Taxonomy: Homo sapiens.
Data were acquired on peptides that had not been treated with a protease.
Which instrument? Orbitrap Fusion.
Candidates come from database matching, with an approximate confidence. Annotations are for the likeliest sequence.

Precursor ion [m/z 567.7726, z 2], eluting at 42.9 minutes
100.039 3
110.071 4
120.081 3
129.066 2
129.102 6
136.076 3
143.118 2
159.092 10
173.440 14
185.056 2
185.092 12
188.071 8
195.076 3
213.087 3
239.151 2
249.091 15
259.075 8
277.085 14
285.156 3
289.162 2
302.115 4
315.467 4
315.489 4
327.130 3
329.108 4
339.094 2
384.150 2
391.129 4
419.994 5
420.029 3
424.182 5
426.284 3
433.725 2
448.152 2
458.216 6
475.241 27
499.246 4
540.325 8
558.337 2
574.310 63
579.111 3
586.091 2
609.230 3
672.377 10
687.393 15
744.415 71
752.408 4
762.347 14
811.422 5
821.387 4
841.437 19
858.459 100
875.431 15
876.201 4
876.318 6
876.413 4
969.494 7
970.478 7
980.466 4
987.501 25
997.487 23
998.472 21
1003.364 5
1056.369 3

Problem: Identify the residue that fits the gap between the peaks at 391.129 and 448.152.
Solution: A residue mass of 57.021, that of glycine (G), matches the observed gap of 57.023.

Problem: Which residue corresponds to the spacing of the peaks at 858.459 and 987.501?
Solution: Observed 129.042, residue mass 129.043, matched to glutamate (E).

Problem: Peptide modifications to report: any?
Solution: Reportable modification: yes; oxidation on M1.

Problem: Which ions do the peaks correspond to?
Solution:
159.092  W immonium
213.087  b2-CH4SO
249.091  a2
259.075  b2-H2O
277.085  b2
285.156  int(NGI)
302.115  y2-NH3
327.130  b3-CH4SO
384.150  b4-CH4SO
391.129  b3
426.284  int(GIVR)
448.152  b4
458.216  y3-NH3
475.241  y3
574.310  y4
687.393  y5
744.415  y6
752.408  b7-CH4SO
841.437  y7-NH3
858.459  y7
969.494  y8-H2O
970.478  y8-NH3
987.501  y8

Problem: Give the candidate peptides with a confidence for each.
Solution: M[Oxidation]ENGIVRNW (very strong)